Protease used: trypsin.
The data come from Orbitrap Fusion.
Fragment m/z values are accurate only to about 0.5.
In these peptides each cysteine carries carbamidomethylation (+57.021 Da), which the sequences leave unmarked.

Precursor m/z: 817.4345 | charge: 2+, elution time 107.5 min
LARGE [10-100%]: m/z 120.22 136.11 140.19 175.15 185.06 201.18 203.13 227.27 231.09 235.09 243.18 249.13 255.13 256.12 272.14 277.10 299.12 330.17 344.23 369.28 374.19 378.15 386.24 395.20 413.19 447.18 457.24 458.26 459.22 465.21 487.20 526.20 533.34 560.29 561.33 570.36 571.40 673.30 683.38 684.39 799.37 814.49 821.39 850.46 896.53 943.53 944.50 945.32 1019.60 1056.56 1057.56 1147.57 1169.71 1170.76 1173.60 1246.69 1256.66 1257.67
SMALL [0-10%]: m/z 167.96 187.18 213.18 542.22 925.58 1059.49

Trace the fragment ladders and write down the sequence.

A precursor at m/z 817.4345 with charge 2+ means a neutral mass of 1632.854 Da.

Reading the y ions from the C-terminus, with water plus a proton (19.018) as the start:
y1 175.15: +156.13 = R
y2 272.14: +96.99 = P
y3 386.24: +114.10 = N
y4 457.24: +71.00 = A
y5 570.36: +113.12 = L/I
y6 683.38: +113.02 = L/I
y7 814.49: +131.11 = M
y8 943.53: +129.04 = E
y9 1056.56: +113.03 = L/I
y10 1169.71: +113.15 = L/I
y11 1256.66: +86.95 = S
From the end of the y ladder to the whole peptide (MH+): 377.20 = an unread stretch

The b ions, taken from the N-terminus, build up from a proton (1.007):
b2 231.09: +230.08 = a gap that may be D + D, or E + T, or M + V (this step gives no order)
b3 378.15: +147.06 = F
b4 465.21: +87.06 = S

Putting the steps together: (230.08 Da)FSLLEMLLANPR. This is not a full sequence. L stands for leucine or isoleucine, which have the same mass.

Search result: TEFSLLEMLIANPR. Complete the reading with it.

Gap 230.08 -> TE (230.090)
Calculated mass 1632.855 Da; observed 1632.854 Da.

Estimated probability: 99%
Peak identities: 120.22 (imm. F), 175.15 (y1), 203.13 (a2), 231.09 (b2), 255.13 (y2-17), 272.14 (y2), 369.28 (y3-17), 378.15 (b3), 386.24 (y3), 447.18 (b4-18), 457.24 (y4), 458.26 (y4 isotope), 465.21 (b4), 560.29 (b5-18), 570.36 (y5), 571.40 (y5 isotope), 673.30 (b6-18), 683.38 (y6), 684.39 (y6 isotope), 814.49 (y7), 943.53 (y8), 944.50 (y8 isotope), 1056.56 (y9), 1169.71 (y10), 1256.66 (y11), 1257.67 (y11 isotope)